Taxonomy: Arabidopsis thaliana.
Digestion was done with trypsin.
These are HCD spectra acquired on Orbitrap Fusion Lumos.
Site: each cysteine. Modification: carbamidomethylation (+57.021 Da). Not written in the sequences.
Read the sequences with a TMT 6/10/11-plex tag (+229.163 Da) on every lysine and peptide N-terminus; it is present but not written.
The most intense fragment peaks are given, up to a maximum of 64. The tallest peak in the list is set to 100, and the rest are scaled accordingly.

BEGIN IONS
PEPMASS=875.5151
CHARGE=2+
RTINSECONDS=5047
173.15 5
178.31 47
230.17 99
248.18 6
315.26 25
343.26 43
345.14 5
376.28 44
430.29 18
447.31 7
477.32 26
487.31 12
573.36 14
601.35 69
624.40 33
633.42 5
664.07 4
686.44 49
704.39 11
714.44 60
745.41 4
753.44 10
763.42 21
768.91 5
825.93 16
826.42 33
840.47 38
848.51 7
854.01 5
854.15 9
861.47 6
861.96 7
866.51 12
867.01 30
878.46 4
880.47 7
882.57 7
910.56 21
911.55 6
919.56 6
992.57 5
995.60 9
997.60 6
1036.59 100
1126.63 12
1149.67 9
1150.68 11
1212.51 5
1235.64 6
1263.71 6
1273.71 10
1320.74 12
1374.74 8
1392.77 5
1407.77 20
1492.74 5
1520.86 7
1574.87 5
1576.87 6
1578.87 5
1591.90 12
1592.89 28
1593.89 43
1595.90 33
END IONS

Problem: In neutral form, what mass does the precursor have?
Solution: Multiplying (m/z − 1.00728) by 2 gives a neutral mass of 1749.016 Da.

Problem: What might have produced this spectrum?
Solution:
1. LSGNLPVSEFTK (near certain, 99%)

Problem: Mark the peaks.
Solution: 230.17: whole tag, 315.26: a1+, 343.26: b1+, 376.28: y1+, 430.29: b2+, 477.32: y2+, 487.31: b3+, 573.36: a4+, 601.35: b4+, 624.40: y3+, 686.44: a5+, 704.39: y11++, 714.44: b5+, 753.44: y4+, 840.47: y5+, 866.51: precursor-H2O++, 867.01: precursor-NH3++, 882.57: a7+, 910.56: b7+, 997.60: b8+, 1036.59: y7+, 1126.63: b9+, 1149.67: y8+, 1150.68: y8+ isotope, 1263.71: y9+, 1273.71: b10+, 1320.74: y10+, 1374.74: b11+, 1407.77: y11+

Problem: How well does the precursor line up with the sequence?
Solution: The calculated m/z is 875.5112, so the error is +4.5 ppm.

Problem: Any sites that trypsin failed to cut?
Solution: No.

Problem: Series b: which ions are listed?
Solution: b1, b2, b3, b4, b5, b7, b8, b9, b10 and b11.

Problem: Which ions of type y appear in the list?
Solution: y1, y2, y3, y4, y5, y7, y8, y9, y10 and y11.